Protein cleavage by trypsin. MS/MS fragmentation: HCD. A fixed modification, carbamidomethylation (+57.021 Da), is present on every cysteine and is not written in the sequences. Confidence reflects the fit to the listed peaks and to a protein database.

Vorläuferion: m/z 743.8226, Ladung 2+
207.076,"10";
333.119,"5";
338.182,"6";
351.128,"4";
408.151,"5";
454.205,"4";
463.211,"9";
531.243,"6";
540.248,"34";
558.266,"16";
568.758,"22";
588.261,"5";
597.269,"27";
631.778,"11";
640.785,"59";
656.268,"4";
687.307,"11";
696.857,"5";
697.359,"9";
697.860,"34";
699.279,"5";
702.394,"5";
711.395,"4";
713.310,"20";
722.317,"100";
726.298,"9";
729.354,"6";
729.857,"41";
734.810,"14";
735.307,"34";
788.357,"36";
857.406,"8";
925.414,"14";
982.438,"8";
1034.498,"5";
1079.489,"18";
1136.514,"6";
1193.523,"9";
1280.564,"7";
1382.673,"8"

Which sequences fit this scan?
(carb)-YSGGPGHTEGYYR
How sure: very strong

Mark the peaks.
640.785 y12++; 788.357 y6; 540.248 y9++; 735.307 parent-NH3++; 597.269 y11++; 568.758 y10++; 1079.489 y9; 558.266 y4; 734.810 parent-H2O++; 925.414 y7; 631.778 y12-H2O++; 687.307 y5; 207.076 b1; 463.211 y7++; 1193.523 y11; 982.438 y8; 1280.564 y12; 1136.514 y10; 531.243 y9-H2O++; 338.182 y2; 699.279 b7; 408.151 b4; 333.119 b3-H2O; 588.261 y11-H2O++; 454.205 y7-H2O++; 351.128 b3

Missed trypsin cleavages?
Missed cleavages: none.

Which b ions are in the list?
b1, b3, b4 and b7.